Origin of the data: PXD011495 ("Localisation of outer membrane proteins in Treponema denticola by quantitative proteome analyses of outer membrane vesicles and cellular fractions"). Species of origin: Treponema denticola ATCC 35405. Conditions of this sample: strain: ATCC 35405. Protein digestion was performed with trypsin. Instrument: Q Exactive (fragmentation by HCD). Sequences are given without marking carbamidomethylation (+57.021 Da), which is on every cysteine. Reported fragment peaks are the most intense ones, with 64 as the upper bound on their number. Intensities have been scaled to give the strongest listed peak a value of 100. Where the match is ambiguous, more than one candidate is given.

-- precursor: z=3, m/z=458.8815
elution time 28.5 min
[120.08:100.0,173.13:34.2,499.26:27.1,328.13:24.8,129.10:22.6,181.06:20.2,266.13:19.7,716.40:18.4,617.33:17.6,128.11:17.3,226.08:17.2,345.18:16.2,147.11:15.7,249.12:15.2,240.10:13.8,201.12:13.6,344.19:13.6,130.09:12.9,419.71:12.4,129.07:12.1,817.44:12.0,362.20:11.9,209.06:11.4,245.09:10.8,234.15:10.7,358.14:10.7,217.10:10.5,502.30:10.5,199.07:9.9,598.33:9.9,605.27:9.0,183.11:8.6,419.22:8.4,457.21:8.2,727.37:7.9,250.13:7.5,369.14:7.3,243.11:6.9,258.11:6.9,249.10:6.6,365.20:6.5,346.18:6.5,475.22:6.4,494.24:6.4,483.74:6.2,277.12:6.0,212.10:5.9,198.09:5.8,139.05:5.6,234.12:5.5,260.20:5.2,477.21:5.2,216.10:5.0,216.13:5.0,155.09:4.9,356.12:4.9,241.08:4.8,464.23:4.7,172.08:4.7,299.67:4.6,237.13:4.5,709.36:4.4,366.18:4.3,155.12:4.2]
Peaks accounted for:
y1 +K: 147.11
y2 +S: 234.15
y3 +Q: 362.20
y4 +H: 499.26
y4^2+: 250.13
y5 +V: 598.33
y5^2+: 299.67
y6 +E: 727.37
y1-H2O: 129.10
y1-NH3: 130.09
y2-H2O: 216.13
y3-H2O: 344.19
y3-NH3: 345.18
y6-H2O: 709.36
y7-H2O^2+: 419.22
y7-NH3^2+: 419.71
y8-H2O^2+: 483.74
b2-H2O: 226.08
a2: 216.10
internal VHQ: 365.20
internal EVH: 366.18
internal QEVH: 494.24
immonium F: 120.08
Candidate: ENFEQEVHQSK, 0.99
Modified residues: none; Calculated monoisotopic mass: 1373.6212 Da; Precursor mass error: +1.1 ppm; Protein: Thioredoxin (trxA, Q73PQ3); Species: Treponema denticola